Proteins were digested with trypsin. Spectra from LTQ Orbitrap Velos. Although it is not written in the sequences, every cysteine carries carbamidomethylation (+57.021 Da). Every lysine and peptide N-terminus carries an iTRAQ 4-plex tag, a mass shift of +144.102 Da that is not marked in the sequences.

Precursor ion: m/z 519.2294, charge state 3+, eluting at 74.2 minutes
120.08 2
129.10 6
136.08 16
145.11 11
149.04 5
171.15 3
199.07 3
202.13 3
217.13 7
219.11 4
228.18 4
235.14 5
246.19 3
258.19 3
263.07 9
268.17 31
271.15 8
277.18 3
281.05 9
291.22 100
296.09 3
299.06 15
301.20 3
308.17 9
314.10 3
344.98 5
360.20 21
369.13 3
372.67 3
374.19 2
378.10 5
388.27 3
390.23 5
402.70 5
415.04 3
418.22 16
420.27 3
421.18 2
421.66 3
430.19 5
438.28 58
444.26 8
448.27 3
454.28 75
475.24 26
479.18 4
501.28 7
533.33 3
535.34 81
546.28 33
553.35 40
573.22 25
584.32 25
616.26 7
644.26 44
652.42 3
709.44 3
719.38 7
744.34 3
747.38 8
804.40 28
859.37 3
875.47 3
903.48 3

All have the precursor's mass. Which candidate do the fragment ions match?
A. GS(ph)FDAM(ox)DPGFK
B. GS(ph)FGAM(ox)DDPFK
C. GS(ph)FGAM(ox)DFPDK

Candidate B: GS(ph)FGAM(ox)DDPFK.

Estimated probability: 99%
Interpreted peaks: 120.08 [immonium F], 145.11 [intact tag], 202.13 [b1], 263.07 [int. M(ox)D], 268.17 [y3++], 271.15 [b2-H3PO4], 291.22 [y1], 369.13 [b2], 374.19 [y5-H2O++], 378.10 [int. M(ox)DD], 418.22 [b3-H3PO4], 420.27 [y2-H2O], 438.28 [y2], 475.24 [b4-H3PO4], 535.34 [y3], 546.28 [b5-H3PO4], 573.22 [b4], 616.26 [a5], 644.26 [b5], 747.38 [y5-H2O]